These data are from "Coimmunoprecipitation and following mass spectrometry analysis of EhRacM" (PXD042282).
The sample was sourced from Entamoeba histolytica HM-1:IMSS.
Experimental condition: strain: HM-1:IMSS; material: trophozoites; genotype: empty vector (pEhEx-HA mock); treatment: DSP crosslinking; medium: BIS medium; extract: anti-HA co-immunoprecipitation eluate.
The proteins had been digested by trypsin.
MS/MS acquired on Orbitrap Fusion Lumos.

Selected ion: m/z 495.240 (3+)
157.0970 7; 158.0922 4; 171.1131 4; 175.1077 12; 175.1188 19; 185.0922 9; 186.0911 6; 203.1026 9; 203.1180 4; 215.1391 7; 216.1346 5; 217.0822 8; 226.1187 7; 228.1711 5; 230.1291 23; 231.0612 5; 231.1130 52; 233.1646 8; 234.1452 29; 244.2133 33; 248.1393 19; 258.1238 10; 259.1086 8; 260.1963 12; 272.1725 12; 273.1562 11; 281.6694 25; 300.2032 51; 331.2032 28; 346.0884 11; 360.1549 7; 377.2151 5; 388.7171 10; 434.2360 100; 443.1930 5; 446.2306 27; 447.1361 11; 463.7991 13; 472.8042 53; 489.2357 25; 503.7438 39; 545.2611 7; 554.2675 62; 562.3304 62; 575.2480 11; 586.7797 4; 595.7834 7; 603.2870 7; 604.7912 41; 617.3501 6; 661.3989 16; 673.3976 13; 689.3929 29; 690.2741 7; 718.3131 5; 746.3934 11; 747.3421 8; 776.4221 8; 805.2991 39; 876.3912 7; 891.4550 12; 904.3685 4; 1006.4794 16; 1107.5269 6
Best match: QFTTDDDVKGTTR
Chance of being right: 99%
Alternative assignments: none
Chemical formula: C61H98N18O25 | Theoretical neutral mass: 1482.6951 Da | Share of listed intensity explained: 63% | Bonds covered: 10 of 12 | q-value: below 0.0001
Assignments: 158.0922 y1-NH3+, 175.1077 int(TT-CO), 175.1188 y1+, 185.0922 int(TT-H2O), 203.1026 int(TT), 217.0822 int(TD), 228.1711 int(VK), 231.0612 int(DD), 248.1393 a2+, 258.1238 b2-H2O+, 259.1086 b2-NH3+, 273.1562 y5-NH3++, 281.6694 y5++, 331.2032 y6++, 346.0884 int(DDD), 360.1549 b3-NH3+, 377.2151 y3+, 388.7171 y7++, 434.2360 y4+, 446.2306 y8++, 447.1361 int(TDDD), 489.2357 precursor-H2O+++, 503.7438 y9++, 545.2611 y10-H2O++, 554.2675 y10++, 562.3304 y5+, 575.2480 b5-H2O+, 595.7834 y11-H2O++, 604.7912 y11++, 661.3989 y6+, 690.2741 b6-H2O+, 776.4221 y7+, 805.2991 b7-H2O+, 891.4550 y8+, 904.3685 b8-H2O+, 1006.4794 y9+, 1107.5269 y10+